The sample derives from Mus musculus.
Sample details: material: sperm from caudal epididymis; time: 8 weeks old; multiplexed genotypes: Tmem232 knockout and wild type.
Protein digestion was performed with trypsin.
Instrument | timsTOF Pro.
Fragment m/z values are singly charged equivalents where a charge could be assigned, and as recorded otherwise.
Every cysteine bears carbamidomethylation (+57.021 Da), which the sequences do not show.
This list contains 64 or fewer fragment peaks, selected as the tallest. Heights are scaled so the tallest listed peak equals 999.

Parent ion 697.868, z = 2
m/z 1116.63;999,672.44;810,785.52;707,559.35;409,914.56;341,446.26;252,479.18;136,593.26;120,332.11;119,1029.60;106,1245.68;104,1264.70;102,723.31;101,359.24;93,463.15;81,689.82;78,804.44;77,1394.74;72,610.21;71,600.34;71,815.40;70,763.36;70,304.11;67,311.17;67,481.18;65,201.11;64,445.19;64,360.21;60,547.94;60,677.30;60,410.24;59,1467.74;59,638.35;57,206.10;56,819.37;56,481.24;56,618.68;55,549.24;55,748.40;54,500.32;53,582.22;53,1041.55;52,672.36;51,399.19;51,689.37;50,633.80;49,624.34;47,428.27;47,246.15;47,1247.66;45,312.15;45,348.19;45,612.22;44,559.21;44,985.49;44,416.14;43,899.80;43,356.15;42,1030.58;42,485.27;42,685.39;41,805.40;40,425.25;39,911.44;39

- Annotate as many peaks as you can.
  359.24 is y3 +LAR, 559.35 is y5 +LS, 672.44 is y6 +L, 785.52 is y7 +I, 914.56 is y8 +E, 1029.60 is y9 +D, 1116.63 is y10 +S, 481.18 is b4, 610.21 is b5 +E, 723.31 is b6 +I, 428.27 is y4-H2O, 1245.68 is y11-H2O, 582.22 is a5, 689.37 is precursor-NH3++, 332.11 is internal-SDE, 445.19 is internal-SDEI, 479.18 is internal-FSDE

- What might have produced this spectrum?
  MFSDEILLSLAR
Match confidence: near certain

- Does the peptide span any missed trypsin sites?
  None present.

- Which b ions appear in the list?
  b4, b5 and b6.

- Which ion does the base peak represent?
  The ion y10 gives the peak at m/z 1116.63; it corresponds to the last 10 residues (SDEILLSLAR), charge 1+.